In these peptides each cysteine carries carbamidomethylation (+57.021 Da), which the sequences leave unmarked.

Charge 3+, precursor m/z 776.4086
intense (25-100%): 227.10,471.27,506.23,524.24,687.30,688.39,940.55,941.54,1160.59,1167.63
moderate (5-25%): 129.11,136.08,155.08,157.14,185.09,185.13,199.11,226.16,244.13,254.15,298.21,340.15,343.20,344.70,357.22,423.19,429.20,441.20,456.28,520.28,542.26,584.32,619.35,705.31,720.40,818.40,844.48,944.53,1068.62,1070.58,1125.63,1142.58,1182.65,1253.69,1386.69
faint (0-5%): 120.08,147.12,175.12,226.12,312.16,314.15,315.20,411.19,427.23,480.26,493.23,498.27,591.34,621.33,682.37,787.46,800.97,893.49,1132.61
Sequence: [Gln->pyro-Glu]-QDLTTYLDKVPEPGVPTETIK - 99%
Modifications: cyclisation to pyroglutamate on the N-terminus | Precursor mass error: +4.1 ppm | Share of listed intensity explained: 70% | Species: Homo sapiens | Stretches of unproven order: Q1-L3, D8-V10, T17-I20
Matched peaks: y1 +K 147.12, y5 591.34, y6 +P 688.39, y6^2 344.70, y7 +V 787.46, y8 +G 844.48, y9 +P 941.54, y9^2 471.27, y10 +E 1070.58, y11 +P 1167.63, y11^2 584.32, y16^2 893.49, b3 +[Gln->pyro-Glu]-QDL 340.15, b4 +T 441.20, b5 +T 542.26, b6 +Y 705.31, b7 +L 818.40, b10 +DKV 1160.59, b12 +PE 1386.69, b4-18 423.19, b5-18 524.24, b6-18 687.30, b10-18 1142.58, a3 312.16, PT internal 199.11, PE internal 227.10, DK internal 244.13, PGV internal 254.15, DKV internal 343.20, LDK internal 357.22, PTET internal 429.20, LDKV internal 456.28, TYLD internal 493.23, YLDK internal 520.28, imm(Y) 136.08

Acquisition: The analysed material came from Homo sapiens. Fragment ions were generated by HCD.